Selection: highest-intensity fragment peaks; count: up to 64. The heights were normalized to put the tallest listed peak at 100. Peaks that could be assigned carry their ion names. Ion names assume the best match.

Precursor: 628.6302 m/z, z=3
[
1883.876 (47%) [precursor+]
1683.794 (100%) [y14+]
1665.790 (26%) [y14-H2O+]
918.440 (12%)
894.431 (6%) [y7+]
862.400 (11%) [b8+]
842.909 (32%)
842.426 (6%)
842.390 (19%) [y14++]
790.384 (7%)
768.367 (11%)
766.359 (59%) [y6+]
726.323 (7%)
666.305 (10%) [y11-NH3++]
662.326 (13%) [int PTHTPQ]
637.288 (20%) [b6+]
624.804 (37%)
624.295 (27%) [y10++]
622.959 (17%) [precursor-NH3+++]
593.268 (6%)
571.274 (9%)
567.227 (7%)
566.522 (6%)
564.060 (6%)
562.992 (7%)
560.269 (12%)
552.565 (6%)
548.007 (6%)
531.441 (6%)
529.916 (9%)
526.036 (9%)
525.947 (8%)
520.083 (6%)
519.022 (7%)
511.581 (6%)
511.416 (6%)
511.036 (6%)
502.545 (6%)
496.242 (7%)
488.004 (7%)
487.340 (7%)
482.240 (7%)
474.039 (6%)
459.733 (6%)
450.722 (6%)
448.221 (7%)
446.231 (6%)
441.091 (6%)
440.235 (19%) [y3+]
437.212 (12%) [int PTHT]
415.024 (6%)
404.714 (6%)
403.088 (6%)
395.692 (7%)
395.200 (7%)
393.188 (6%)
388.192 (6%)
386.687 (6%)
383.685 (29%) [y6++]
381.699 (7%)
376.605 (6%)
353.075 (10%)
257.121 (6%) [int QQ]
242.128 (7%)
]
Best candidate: AEPTHTPQQQPNDQHR
Certainty: 0.90
Molecular formula: C77H118N28O28
Matched intensity: 52%
Bond coverage: 6 of 15
Protein match: Uncharacterized protein (CCNA_03970, A0A0H3IWJ9)
Position in protein: 2-17
Protein's organism: Caulobacter vibrioides
Stretches of unproven order: A1-E2, P3-T6, P7-Q8, P11-D13, Q14-R16

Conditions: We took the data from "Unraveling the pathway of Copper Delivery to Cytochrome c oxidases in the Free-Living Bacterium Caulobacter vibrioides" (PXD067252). The sample material stems from Caulobacter vibrioides NA1000. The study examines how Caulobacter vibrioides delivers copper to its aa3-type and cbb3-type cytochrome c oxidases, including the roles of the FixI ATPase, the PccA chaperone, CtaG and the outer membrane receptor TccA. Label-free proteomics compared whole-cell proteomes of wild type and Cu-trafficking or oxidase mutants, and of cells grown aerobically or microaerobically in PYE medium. Sample conditions: strain: NA1000; material: whole cells. Proteins were digested with trypsin. Data were collected on timsTOF Pro.